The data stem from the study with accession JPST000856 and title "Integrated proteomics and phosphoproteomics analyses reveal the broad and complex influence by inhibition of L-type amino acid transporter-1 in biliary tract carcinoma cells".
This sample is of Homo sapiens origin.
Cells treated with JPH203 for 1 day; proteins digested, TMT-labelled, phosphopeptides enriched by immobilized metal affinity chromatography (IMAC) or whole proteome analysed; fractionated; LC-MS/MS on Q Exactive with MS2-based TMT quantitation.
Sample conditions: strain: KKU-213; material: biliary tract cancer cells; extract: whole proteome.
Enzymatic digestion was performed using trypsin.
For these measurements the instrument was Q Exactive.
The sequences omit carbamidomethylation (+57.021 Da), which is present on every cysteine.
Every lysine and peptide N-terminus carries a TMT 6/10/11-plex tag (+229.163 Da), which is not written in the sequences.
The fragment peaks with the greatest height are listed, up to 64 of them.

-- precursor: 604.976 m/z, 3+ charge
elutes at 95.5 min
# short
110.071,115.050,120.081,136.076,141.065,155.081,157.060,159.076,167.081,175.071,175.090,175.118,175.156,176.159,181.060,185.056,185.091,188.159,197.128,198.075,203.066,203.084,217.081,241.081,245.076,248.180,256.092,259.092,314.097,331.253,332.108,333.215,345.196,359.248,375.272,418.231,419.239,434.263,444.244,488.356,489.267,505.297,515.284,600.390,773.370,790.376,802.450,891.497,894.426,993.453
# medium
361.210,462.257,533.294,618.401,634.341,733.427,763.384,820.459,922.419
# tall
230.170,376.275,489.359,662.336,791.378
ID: MTAEEMASDELK (firm)
Explained intensity: 88%
Backbone bonds with an ion: 11 of 11
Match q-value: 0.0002
Organism: Homo sapiens
Precursor neutral mass: 1811.906 Da
Order taken from the database: none
Matched peaks:
| m/z | ion |
|---|---|
| 791.378 | b5 |
| 376.275 | y1 |
| 662.336 | b4 |
| 489.359 | y2 |
| 230.170 | cleaved tag |
| 533.294 | b3 |
| 763.384 | a5 |
| 618.401 | y3 |
| 462.257 | b2 |
| 922.419 | b6 |
| 820.459 | y5 |
| 361.210 | b1 |
| 634.341 | a4 |
| 733.427 | y4 |
| 600.390 | y3-H2O |
| 203.066 | int(SD) |
| 333.215 | a1 |
| 245.076 | int(DE) |
| 175.071 | int(SD-CO) |
| 891.497 | y6 |
| 241.081 | int(EE-H2O) |
| 185.056 | int(SD-H2O) |
| 993.453 | b7 |
| 894.426 | a6 |
| 773.370 | b5-H2O |
| 505.297 | a3 |
| 175.090 | int(MA-CO) |
| 434.263 | a2 |
| 217.081 | int(DE-CO) |
| 444.244 | b2-H2O |
| 259.092 | int(EE) |
| 141.065 | int(AS-H2O) |
| 332.108 | int(SDE) |
| 515.284 | b3-H2O |
| 203.084 | int(MA) |
| 159.076 | int(AS) |
| 359.248 | y1-NH3 |
| 314.097 | int(SDE-H2O) |
| 802.450 | y5-H2O |